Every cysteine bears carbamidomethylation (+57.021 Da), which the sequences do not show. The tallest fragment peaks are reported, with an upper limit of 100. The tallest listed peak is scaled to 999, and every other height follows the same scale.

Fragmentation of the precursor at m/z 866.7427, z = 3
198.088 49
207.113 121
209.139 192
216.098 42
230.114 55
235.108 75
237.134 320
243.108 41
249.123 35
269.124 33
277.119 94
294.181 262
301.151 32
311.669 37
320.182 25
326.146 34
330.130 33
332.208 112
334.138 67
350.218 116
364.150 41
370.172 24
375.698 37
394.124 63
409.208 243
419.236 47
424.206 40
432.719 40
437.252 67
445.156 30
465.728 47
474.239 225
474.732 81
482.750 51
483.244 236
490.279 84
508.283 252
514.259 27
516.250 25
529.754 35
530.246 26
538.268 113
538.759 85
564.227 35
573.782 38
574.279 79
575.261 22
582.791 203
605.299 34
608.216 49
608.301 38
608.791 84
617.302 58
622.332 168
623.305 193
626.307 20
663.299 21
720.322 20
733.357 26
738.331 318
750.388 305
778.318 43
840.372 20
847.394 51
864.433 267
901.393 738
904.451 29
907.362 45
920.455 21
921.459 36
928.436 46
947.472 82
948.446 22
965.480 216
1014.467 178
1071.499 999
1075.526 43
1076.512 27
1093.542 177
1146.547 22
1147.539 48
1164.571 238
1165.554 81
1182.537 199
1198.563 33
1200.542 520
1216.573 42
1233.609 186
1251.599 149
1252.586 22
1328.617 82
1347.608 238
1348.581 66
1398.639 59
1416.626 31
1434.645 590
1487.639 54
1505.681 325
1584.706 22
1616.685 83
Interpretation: HVLSANQNTQASFEGLYDDVDFK, probability 99%
PTMs: none
Chemical formula: C114H168N30O40
Mass error: +1.1 ppm
Cleavages seen: 18 of 22
Protein's organism: Sordaria macrospora
Measured neutral mass: 2597.206 Da
Interpreted peaks: {"y9": 1071.499, "y7": 901.393, "y12": 1434.645, "y10": 1200.542, "y13": 1505.681, "b2": 237.134, "y6": 738.331, "b7": 750.388, "b8": 864.433, "y2": 294.181, "b5": 508.283, "y3": 409.208, "y11": 1347.608, "b11": 1164.571, "b9^2": 483.244, "b9-18^2": 474.239, "b9": 965.480, "b11^2": 582.791, "y10-18": 1182.537, "y5": 623.305, "a2": 209.139, "b10": 1093.542, "b6": 622.332, "b12": 1251.599, "int. SF-28": 207.113, "b3": 350.218, "b10-18^2": 538.268, "b3-18": 332.208, "int. FE": 277.119, "b10-17^2": 538.759, "b5-18": 490.279, "b9-18": 947.472, "b9-17^2": 474.732, "b11-17^2": 574.279, "int. SF": 235.108, "int. FEG": 334.138, "b4": 437.252, "int. YDD": 394.124, "b12-18^2": 617.302, "int. TQ": 230.114, "int. NT-18": 198.088, "b11-17": 1147.539, "b4-18": 419.236, "b10-18": 1075.526, "int. NT": 216.098, "int. SFE": 364.150, "int. NQ": 243.108, "b8-17^2": 424.206, "b8^2": 432.719, "b11-18^2": 573.782, "b7^2": 375.698, "b6^2": 311.669, "int. FE-28": 249.123, "b6-17": 605.299, "int. DDV": 330.130, "int. TQA": 301.151, "y12-18": 1416.626, "int. DDVD": 445.156, "b10-17": 1076.512, "b7-17": 733.357, "b9-17": 948.446, "y6-18": 720.322, "b12^2": 626.307}

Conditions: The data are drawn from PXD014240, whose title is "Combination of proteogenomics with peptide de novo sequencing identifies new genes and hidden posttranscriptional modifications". Taxonomy: Sordaria macrospora. Protease: trypsin.